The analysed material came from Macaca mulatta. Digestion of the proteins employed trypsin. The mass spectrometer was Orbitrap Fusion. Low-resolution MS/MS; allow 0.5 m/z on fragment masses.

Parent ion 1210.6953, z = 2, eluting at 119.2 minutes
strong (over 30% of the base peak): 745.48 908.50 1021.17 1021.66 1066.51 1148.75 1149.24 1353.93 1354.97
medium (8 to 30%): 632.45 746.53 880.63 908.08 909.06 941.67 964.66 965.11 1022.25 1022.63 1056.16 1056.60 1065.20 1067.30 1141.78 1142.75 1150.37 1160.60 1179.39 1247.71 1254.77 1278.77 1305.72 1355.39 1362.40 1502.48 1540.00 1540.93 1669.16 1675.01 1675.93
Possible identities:
* [TMTpro]-VLDIPVSLLVGEQFLISWS at M+1 (fairly high)
PTMs: a TMTpro tag on the N-terminus | Calculated mass: 2418.3735 Da | Bond coverage: 7 of 18 | Source protein: Lysosomal alpha-glucosidase (GAA, F7AD90) | Residues: 934-952 | Protein's organism: Macaca mulatta | Observed mass: 2419.376 Da (M+1 peak) | Stretches of unproven order: V1-D3, P5-V6, S7-L8, G11-E12, Q13-S19
Peak assignments:
745.48,b(4)
1354.97,b(10)+i
1353.93,b(10)
1066.51,y(9)
1254.77,b(9)
632.45,b(3)
1141.78,b(8)
1540.00,b(12)
1675.01,y(15)
746.53,b(4)+i
941.67,b(6)
1278.77,y(11)
1142.75,b(8)+i
880.63,y(7)